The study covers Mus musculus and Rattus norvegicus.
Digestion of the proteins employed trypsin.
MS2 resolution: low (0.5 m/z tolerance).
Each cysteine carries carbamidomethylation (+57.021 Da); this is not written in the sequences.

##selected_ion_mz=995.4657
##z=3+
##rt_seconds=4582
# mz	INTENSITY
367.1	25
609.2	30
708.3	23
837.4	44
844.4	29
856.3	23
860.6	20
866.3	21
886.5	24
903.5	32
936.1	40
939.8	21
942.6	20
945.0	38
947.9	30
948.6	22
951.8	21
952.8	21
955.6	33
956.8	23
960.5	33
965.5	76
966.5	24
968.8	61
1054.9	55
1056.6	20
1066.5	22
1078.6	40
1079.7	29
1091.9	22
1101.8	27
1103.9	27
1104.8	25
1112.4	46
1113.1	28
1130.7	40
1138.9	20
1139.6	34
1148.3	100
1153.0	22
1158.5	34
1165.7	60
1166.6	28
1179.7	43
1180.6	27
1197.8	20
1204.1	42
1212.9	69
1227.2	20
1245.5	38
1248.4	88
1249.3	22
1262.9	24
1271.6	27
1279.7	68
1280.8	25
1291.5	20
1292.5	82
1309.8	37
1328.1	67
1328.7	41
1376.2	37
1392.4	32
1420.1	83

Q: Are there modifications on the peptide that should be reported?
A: Negative.

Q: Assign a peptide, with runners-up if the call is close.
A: EAECAEADSGRLSSELNSLQEVLEGYK
Certainty: very strong

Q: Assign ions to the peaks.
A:
y21++: 1148.3
y23++: 1248.4
b26++: 1420.1
y8+: 965.5
y22++: 1212.9
y11+: 1279.7
y24++: 1328.1
y10+: 1165.7
y19++: 1054.9
y20++: 1112.4
y7+: 837.4
b22-H2O++: 1179.7
y9+: 1078.6
b18-H2O++: 945.0
b23++: 1245.5
b24++: 1309.8
b11-H2O+: 1158.5
y5+: 609.2
b16-H2O++: 844.4
y9+ M+1: 1079.7
y10+ M+1: 1166.6
b12-H2O+: 1271.6
y3+: 367.1
y11+ M+1: 1280.8
y8+ M+1: 966.5
y6+: 708.3
y8-NH3+: 948.6
y26+++: 952.8